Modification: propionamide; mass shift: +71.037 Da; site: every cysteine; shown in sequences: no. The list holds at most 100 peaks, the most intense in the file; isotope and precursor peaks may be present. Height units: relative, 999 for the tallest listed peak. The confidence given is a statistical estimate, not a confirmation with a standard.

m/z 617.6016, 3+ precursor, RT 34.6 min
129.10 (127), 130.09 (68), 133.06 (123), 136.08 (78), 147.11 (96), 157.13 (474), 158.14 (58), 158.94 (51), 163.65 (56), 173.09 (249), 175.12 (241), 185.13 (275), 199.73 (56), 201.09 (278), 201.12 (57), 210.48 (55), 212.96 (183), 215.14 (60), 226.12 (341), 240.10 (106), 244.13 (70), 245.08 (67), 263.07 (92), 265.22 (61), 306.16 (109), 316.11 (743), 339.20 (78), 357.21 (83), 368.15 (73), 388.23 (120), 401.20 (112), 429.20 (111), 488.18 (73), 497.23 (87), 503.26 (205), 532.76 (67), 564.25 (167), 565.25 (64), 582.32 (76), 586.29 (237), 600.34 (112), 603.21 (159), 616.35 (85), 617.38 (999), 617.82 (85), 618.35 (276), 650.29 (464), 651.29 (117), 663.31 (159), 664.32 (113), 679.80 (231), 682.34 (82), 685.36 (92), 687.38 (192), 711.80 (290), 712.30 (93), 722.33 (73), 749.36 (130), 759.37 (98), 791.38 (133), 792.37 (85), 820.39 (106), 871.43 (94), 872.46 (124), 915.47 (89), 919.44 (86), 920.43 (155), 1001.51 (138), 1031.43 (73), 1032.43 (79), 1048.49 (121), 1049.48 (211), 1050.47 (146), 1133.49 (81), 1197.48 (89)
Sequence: AEDLPQM[Oxidation]DDAVM[Oxidation]DNVR, 99%
Elemental formula: C73H119N21O31S2 | Calculated mass: 1849.7822 Da | Precursor error: +0.4 ppm | Protein's organism: Bos taurus | Residues whose order the peaks leave open: A1-E2, P5-Q6, M7-D9, N14-V15
Annotation: 173.09 (a2), 175.12 (y1), 201.09 (b2), 316.11 (b3), 339.20 (internal LPQ), 388.23 (y3), 401.20 (a4), 429.20 (b4), 488.18 (internal PQM[Oxidation]D), 503.26 (y4), 586.29 (y5-CH4SO), 603.21 (internal PQM[Oxidation]DD), 650.29 (y5), 651.29 (y5 13C), 679.80 (y12-CH4SO 2+), 685.36 (y6-CH4SO), 711.80 (y12 2+), 712.30 (y12 2+ 13C), 749.36 (y6), 820.39 (y7), 871.43 (y8-CH4SO), 1133.49 (y10-CH4SO), 1197.48 (y10)

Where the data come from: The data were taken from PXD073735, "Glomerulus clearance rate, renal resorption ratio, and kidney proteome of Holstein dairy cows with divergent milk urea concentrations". The sample was sourced from Bos taurus. Sample conditions: strain: German Holstein; material: kidney cortex and medulla; medium: total mixed ration, 15% crude protein. The proteins had been digested by trypsin. The mass spectrometer was Q Exactive HF.